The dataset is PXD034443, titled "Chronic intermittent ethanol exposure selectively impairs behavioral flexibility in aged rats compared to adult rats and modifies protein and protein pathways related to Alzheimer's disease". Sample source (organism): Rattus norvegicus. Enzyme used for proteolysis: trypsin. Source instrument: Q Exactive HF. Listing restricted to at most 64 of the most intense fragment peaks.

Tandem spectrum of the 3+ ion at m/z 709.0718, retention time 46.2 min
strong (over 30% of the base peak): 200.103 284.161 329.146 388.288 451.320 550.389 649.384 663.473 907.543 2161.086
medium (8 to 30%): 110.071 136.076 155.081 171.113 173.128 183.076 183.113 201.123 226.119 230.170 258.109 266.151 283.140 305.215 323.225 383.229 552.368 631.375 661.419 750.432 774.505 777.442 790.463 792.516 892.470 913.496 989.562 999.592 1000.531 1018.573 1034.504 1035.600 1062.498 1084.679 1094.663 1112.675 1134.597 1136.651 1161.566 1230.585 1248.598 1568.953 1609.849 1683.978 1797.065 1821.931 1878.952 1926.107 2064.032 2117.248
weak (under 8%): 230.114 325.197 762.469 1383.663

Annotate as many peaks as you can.
y1 = 451.32, y2 = 550.39, b2 = 200.10, y5 = 907.54, int. DK(+304.21)T = 649.38, b3 = 329.15, y3 = 663.47, intact tag = 305.22, b2-NH3 = 183.08, y4 = 792.52, y9 = 1683.98, y8 = 1568.95, y6-NH3 = 1018.57, int. DK(+304.21)TQ = 777.44, int. LDK(+304.21) = 661.42, int. ELDK(+304.21) = 790.46, y11 = 1926.11, y7 = 1136.65, y6 = 1035.60, y10 = 1797.07, b6 = 989.56, int. DK(+304.21)T-H2O = 631.38, y4-H2O = 774.51, int. LDK(+304.21)T = 762.47

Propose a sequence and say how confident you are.
AQELDK(+304.21)TQDELVK(+304.21) 0.99

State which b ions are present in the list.
b2, b3 and b6.

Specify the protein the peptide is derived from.
Erythrocyte membrane protein band 4.1-like 3 (Epb41l3, A6KF70), residues 734 to 746; number of other genes with the same peptide: 1.